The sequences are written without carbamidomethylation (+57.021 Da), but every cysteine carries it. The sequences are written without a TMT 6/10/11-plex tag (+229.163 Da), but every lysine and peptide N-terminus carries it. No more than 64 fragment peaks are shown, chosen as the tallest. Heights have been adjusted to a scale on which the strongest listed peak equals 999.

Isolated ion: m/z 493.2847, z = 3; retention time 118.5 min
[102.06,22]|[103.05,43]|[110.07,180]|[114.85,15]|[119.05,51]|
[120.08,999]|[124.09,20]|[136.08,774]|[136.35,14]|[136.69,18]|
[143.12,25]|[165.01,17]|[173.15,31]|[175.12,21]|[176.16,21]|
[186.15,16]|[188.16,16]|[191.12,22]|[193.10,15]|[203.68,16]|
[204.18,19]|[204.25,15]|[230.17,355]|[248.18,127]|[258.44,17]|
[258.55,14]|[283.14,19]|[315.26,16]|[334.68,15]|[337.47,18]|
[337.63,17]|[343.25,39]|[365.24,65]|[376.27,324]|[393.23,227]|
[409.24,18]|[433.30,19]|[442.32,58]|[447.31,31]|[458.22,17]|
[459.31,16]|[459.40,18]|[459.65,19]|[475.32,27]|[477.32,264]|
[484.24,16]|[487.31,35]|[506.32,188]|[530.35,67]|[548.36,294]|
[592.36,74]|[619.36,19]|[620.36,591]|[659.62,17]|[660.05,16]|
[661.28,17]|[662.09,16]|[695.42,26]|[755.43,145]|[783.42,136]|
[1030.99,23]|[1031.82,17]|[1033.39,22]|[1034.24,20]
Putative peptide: YLNYFATK (99%)
Mass error: -4.0 ppm
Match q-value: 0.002
Observed mass: 1476.832 Da
Residues whose order the peaks leave open: none
Fragment assignments:
mz,ion
376.27,y1
477.32,y2
548.36,y3
393.23,b1
506.32,b2
620.36,b3
783.42,b4
459.31,y2-H2O
530.35,y3-H2O
365.24,a1
592.36,a3
755.43,a4
120.08,imm(F)
136.08,imm(Y)
230.17,whole tag

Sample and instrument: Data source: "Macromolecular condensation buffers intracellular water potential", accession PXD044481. Sample species: Mus musculus. Sample conditions: material: primary lung fibroblasts; tmt channels: control, hypoosmotic, hyperosmotic, low temperature, high temperature (duplicates) mixed in one run. The digesting enzyme was trypsin. Acquisition: HCD on Q Exactive.